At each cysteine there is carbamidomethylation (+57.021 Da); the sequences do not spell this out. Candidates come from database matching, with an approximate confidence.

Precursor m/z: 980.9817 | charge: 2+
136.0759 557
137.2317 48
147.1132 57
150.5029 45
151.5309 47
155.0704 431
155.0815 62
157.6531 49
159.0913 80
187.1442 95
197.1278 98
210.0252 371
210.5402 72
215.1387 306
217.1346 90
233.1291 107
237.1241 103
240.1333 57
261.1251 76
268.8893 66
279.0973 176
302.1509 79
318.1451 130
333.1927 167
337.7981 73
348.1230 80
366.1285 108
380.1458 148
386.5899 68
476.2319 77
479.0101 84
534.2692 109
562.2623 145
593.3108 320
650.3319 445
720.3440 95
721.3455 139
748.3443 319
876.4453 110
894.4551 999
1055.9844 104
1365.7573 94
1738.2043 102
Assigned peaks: 147.1132 = y1+ +K; 333.1927 = y2+ +W; 593.3108 = y4+ +PY; 650.3319 = y5+ +G; 894.4551 = y7+ +PF; 215.1387 = b2+ +LT; 197.1278 = b2-H2O+; 187.1442 = a2+; 155.0815 = internal-GP; 233.1291 = internal-PY-CO; 261.1251 = internal-PY; 279.0973 = internal-YD; 302.1509 = internal-PFG; 318.1451 = internal-GPY; 348.1230 = internal-YDS-H2O; 366.1285 = internal-YDS; 380.1458 = internal-TYD; 748.3443 = internal-PFGPYW; 136.0759 = Imm-Y; 159.0913 = Imm-W
Suggested sequence: LTYDSSVAMVPFGPYWK - 90%
Modifications: none | Monoisotopic mass: 1959.9441 Da | Precursor error: +2.4 ppm | Backbone bonds with an ion: 6 of 16 | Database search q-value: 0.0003 | Neutral mass: 1959.949 Da

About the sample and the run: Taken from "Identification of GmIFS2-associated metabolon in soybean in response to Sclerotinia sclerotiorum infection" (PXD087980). Sampled organism(s): Glycine max. Stem protein extract; anti-GFP magnetic bead co-IP; on-bead trypsin digestion; HLB cleanup; Easy-nLC 1000 C18 nano-LC, 150 min gradient; Q Exactive top-10 DDA, m/z 300–2000. Experimental condition: strain: Williams 82; material: stem; genotype: GmIFS2-YFP transgenic; treatment: Sclerotinia sclerotiorum infection; extract: anti-GFP co-immunoprecipitation. Proteolytic enzyme: trypsin. The data come from Q Exactive.